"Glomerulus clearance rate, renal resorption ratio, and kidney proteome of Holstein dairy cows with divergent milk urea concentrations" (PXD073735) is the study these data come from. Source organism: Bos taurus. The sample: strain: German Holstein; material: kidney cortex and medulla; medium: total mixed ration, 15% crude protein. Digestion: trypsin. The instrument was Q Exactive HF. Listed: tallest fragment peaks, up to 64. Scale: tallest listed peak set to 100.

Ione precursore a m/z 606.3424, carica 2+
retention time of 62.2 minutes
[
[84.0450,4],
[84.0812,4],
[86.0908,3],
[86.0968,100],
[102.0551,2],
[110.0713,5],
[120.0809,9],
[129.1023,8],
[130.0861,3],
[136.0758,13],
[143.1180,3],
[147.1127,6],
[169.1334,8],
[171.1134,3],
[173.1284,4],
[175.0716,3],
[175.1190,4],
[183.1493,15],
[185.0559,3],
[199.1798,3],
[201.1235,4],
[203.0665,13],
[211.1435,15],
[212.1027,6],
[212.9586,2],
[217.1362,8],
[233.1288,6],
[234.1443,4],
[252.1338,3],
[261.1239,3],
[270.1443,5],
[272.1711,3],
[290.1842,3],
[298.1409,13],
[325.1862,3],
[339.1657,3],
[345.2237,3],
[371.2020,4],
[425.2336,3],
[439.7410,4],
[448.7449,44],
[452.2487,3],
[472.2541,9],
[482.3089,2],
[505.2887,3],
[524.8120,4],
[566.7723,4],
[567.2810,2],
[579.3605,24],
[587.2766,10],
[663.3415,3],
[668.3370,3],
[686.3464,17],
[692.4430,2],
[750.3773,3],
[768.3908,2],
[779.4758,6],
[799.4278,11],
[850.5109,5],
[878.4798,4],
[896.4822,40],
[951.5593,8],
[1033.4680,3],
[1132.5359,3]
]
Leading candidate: YPTASLPPLPR (0.99)
Modified residues: none
Chemical formula: C57H90N14O15
Calculated monoisotopic mass: 1210.6710 Da
Matched intensity: 36%
Cleavages seen: 9 of 10
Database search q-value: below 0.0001
Species: Bos taurus
Precursor neutral mass: 1210.670 Da
Residues whose order the peaks leave open: P8-L9
Fragment annotation: 86.0968 = immonium L/I, 136.0758 = immonium Y, 175.1190 = y1, 233.1288 = a2, 252.1338 = internal PTA-H2O, 261.1239 = b2, 270.1443 = internal PTA, 272.1711 = y2, 290.1842 = y5²⁺, 482.3089 = y4, 524.8120 = y10²⁺, 579.3605 = y5, 692.4430 = y6, 779.4758 = y7, 850.5109 = y8, 951.5593 = y9